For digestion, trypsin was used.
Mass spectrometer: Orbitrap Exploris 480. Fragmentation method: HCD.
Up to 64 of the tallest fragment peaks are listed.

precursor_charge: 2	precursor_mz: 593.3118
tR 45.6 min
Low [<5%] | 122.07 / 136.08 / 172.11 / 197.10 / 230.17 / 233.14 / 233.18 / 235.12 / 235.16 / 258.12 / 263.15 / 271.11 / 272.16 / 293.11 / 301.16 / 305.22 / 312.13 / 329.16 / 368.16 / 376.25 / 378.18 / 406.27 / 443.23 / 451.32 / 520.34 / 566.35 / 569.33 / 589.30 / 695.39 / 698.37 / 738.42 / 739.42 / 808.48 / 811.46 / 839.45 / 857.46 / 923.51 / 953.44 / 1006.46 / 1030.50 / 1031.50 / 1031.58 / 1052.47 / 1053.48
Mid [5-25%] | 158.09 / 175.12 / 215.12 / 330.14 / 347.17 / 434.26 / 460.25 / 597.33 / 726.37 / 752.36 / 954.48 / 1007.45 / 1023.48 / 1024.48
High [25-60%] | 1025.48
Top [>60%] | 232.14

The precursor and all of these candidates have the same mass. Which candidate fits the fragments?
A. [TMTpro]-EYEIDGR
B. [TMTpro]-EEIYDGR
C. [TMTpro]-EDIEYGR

A
b and y ions matched to peaks: 11 for A, 7 for B and 5 for C.

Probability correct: 99%
Interpreted peaks:
136.08	Y immonium
158.09	y1-NH3+
175.12	y1+
215.12	y2-NH3+
232.14	y2+
293.11	int YE
305.22	whole tag
329.16	y3-H2O+
330.14	y3-NH3+
347.17	y3+
406.27	a1+
434.26	b1+
443.23	y4-NH3+
460.25	y4+
569.33	a2+
589.30	y5+
597.33	b2+
698.37	a3+
726.37	b3+
752.36	y6+
811.46	a4+
839.45	b4+
954.48	b5+